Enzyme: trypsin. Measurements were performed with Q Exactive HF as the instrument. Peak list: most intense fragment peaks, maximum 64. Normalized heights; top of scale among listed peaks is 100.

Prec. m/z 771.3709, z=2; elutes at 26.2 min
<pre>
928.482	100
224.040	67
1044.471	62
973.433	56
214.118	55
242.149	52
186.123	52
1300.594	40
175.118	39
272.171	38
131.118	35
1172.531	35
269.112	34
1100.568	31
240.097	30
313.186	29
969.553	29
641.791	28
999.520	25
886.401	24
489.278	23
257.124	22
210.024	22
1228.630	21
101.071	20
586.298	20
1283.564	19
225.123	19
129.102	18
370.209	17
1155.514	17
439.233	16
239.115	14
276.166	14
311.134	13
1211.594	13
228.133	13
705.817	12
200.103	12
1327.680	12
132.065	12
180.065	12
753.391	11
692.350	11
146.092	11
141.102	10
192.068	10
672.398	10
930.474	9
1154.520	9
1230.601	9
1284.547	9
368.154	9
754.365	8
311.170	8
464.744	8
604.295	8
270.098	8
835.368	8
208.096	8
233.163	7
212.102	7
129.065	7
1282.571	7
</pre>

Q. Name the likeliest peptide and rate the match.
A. LQQQASDGQFYTR - 0.99

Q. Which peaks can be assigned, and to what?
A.
101.071 Imm-Q
175.118 y1
225.123 b2-NH3
242.149 b2
276.166 y2
370.209 b3
439.233 y3
586.298 y4
641.791 y11-H2O 2+
705.817 y12-H2O 2+
886.401 y7
973.433 y8
1044.471 y9
1154.520 y10-H2O
1155.514 y10-NH3
1172.531 y10
1282.571 y11-H2O
1283.564 y11-NH3
1300.594 y11

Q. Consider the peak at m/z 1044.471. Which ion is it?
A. The peak at m/z 1044.471 is y9: the last 9 residues (ASDGQFYTR), charge 1+.

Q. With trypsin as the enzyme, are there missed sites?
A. Missed sites: 0.